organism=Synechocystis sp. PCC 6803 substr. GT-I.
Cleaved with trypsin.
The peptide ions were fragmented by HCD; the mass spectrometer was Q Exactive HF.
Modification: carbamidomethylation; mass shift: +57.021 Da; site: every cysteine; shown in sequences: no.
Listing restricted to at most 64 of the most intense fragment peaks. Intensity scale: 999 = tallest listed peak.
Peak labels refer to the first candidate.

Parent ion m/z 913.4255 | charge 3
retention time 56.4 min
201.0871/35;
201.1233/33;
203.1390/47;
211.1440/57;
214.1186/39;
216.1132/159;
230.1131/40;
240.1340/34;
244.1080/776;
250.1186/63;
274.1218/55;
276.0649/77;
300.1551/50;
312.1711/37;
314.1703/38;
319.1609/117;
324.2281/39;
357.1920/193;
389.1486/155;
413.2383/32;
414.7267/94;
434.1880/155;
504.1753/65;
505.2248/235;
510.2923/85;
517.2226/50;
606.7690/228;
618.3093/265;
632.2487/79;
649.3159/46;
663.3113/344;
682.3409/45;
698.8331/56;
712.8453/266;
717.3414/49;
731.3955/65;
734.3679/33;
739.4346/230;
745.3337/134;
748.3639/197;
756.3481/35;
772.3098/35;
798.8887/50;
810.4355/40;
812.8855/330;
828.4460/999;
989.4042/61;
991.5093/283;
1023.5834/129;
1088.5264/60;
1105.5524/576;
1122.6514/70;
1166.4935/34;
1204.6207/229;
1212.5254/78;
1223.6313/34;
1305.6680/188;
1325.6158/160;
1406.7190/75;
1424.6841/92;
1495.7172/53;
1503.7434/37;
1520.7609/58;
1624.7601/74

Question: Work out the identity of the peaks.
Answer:
319.16: y3 +GDK
434.19: y4 +D
505.22: y5 +A
618.31: y6 +L
731.40: y7 +I
828.45: y8 +P
414.73: y8++
991.51: y9 +Y
1105.55: y10 +N
1204.62: y11 +V
1305.67: y12 +T
1406.72: y13 +T
1520.76: y14 +N
244.11: b2 +GW
357.19: b3 +I
517.22: b4 +C
632.25: b5 +D
745.33: b6 +I
989.40: b8 +DE
810.44: y8-H2O
1088.53: y10-NH3
1503.74: y14-NH3
216.11: a2
717.34: a6
201.12: int(TV)
211.14: int(PI)
214.12: int(VN)
230.11: int(TQ)
274.12: int(IC)
276.06: int(CD)
300.16: int(LAD)
324.23: int(PIL)
389.15: int(ICD)
413.24: int(ILAD)
504.18: int(CDID)
510.29: int(PILAD)

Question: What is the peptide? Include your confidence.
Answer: {"GWICDIDETQNTTVNYPILADGDK": "almost certain, 99%"}